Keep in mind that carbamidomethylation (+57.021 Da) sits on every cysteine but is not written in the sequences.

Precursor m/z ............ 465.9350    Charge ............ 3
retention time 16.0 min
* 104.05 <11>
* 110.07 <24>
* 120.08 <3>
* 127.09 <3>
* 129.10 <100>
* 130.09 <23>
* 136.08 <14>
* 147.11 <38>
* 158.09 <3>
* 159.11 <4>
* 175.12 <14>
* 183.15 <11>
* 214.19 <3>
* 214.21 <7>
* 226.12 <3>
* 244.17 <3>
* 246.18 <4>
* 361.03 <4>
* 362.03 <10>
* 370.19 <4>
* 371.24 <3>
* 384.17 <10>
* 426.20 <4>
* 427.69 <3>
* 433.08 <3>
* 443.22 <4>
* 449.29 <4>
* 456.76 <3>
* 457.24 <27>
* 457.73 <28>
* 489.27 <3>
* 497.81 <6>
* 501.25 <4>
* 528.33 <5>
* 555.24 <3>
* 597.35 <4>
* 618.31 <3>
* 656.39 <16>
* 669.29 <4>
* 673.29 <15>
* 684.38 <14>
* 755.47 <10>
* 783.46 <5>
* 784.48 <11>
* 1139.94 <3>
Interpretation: QAAMPIKQQRPK
Match confidence: 0.99
Mods: none
Monoisotopic mass: 1394.7816 Da
Error: +1.1 ppm
Share of listed intensity explained: 47%
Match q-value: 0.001
Protein match: Ribosomal protein S6 kinase (DPMN_015998, A0A9D4N8U9)
Taxon: Dreissena polymorpha
Neutral mass: 1394.783 Da
Residues the ladder does not order: Q1-M4, Q9-R10
Fragment assignments:
immonium M	104.05
y1-H2O	129.10
y1-NH3	130.09
y1	147.11
y2	244.17
b4-H2O	384.17
y7++	449.29
y8++	497.81
y4	528.33
y5	656.39
y6	784.48

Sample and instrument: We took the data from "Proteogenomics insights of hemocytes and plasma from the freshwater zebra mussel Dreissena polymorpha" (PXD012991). In terms of species, the sample is from Dreissena polymorpha. Peptides were produced with trypsin as the protease. Instrument = Q Exactive.